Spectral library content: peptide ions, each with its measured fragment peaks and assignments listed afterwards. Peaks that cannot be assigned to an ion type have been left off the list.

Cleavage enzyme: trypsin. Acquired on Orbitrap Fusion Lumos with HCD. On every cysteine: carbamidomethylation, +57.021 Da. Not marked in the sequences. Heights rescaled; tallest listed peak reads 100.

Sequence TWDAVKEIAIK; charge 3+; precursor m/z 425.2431
Masse 102.055 Int. 8 [imm. E]
Masse 129.103 Int. 100 [y1-H2O+]
Masse 130.087 Int. 38 [y1-NH3+]
Masse 147.113 Int. 55 [y1+]
Masse 159.092 Int. 24 [imm. W]
Masse 242.187 Int. 7 [y2-H2O+]
Masse 260.141 Int. 34 [a2+]
Masse 260.198 Int. 16 [y2+]
Masse 288.136 Int. 11 [b2+]
Masse 331.236 Int. 9 [y3+]
Masse 436.285 Int. 9 [y8++]
Masse 442.268 Int. 7 [internal-KEIA]
Masse 493.800 Int. 29 [y9++]
Masse 555.352 Int. 8 [y5-H2O+]
Masse 573.363 Int. 13 [y5+]
Masse 586.840 Int. 12 [y10++]
Masse 701.458 Int. 18 [y6+]
Probability: 99%